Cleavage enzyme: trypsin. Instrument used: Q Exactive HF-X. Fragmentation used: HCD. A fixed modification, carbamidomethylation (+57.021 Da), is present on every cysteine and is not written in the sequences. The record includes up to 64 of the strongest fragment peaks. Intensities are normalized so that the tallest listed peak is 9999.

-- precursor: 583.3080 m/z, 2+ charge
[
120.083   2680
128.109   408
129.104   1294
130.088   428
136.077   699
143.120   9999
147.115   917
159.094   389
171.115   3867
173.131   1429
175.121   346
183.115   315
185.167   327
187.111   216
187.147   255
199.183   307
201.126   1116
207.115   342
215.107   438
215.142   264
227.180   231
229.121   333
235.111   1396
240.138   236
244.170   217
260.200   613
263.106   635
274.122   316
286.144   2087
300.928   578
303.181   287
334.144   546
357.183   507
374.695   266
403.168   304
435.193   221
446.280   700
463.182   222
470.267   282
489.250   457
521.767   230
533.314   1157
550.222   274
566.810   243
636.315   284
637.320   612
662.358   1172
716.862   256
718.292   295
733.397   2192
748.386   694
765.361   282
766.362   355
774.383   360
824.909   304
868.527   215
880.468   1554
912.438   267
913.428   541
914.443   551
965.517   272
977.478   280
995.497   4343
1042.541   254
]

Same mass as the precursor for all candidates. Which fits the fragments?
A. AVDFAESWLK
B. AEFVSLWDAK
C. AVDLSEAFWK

Option A, AVDFAESWLK. b and y ion matches: 10 for A, 2 for B and 5 for C.

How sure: firm
Peak annotations:
mz,ion
147.115,y1
260.200,y2
446.280,y3
533.314,y4
662.358,y5
733.397,y6
880.468,y7
995.497,y8
171.115,b2
286.144,b3
129.104,y1-H2O
130.088,y1-NH3
977.478,y8-H2O
489.250,y8-H2O++
143.120,a2
187.111,int. VD-CO
215.107,int. VD
235.111,int. DF-CO
263.106,int. DF
274.122,int. SW
334.144,int. DFA
403.168,int. ESW
435.193,int. FAES
120.083,immonium F
159.094,immonium W
Probably mixed in: VTDLFEKFEFGEAGR, 3+, precursor 582.30. Ions: y1 175.121, b2 201.126, y3 303.181, y6 636.315, y7 765.361, y8 912.438